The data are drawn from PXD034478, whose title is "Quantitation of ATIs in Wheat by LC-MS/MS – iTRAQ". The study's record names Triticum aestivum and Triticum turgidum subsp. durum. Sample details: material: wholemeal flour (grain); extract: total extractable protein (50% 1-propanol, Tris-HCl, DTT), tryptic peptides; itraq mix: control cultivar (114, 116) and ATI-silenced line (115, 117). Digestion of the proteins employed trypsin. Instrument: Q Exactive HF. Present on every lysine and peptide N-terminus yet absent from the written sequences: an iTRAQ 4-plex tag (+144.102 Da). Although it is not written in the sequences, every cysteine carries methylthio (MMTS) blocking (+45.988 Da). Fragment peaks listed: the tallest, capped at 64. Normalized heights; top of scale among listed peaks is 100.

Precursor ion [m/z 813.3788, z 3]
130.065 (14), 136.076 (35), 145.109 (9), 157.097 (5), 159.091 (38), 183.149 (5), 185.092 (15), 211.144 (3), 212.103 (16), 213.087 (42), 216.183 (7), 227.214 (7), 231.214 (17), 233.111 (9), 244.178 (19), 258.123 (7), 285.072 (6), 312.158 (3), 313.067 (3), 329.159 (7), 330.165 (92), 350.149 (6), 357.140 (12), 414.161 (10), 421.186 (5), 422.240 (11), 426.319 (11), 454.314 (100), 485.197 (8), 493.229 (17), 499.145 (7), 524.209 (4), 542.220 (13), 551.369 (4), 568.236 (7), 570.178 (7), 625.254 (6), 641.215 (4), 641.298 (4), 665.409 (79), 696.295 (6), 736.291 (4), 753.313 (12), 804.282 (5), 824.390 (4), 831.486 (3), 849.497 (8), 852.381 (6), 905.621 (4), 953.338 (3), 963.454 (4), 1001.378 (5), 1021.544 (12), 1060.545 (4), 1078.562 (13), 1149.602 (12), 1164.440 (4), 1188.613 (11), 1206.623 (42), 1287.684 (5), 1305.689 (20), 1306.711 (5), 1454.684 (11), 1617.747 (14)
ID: VPIPNPSGDGAGVCYWAAYPDV
Estimated probability: 99%
Not ruled out: none
Modified residues: only the fixed ones; Chemical formula: C108[13C]3H160N25[15N]O32S2; Theoretical neutral mass: 2437.1204 Da; Cleavages seen: 15 of 21; Neutral mass: 2437.115 Da; Residues the ladder does not order: P2-I3, P6-S7, G8-D9, W16-A18, D21-V22
Annotation:
| m/z | ion |
|---|---|
| 233.111 | y2 |
| 330.165 | y3 |
| 493.229 | y4 |
| 244.178 | b1 |
| 454.314 | b3 |
| 551.369 | b4 |
| 665.409 | b5 |
| 849.497 | b7 |
| 1021.544 | b9 |
| 1078.562 | b10 |
| 1149.602 | b11 |
| 1206.623 | b12 |
| 1305.689 | b13 |
| 1454.684 | b14 |
| 1617.747 | b15 |
| 312.158 | y3-H2O |
| 831.486 | b7-H2O |
| 1060.545 | b10-H2O |
| 1188.613 | b12-H2O |
| 1287.684 | b13-H2O |
| 216.183 | a1 |
| 426.319 | a3 |
| 157.097 | int(GV) |
| 183.149 | int(PI-CO) |
| 185.092 | int(PS) |
| 211.144 | int(PI) |
| 212.103 | int(PN) |
| 213.087 | int(PD) |
| 258.123 | int(WA) |
| 285.072 | int(CY-CO) |
| 313.067 | int(CY) |
| 329.159 | int(WAA) |
| 350.149 | int(YW) |
| 357.140 | int(PSGD) |
| 414.161 | int(PSGDG) |
| 421.186 | int(YWA) |
| 422.240 | int(PIPN) |
| 485.197 | int(PSGDGA) |
| 499.145 | int(CYW) |
| 568.236 | int(PNPSGD) |
| 136.076 | Imm-Y |
| 159.091 | Imm-W |
| 145.109 | intact tag |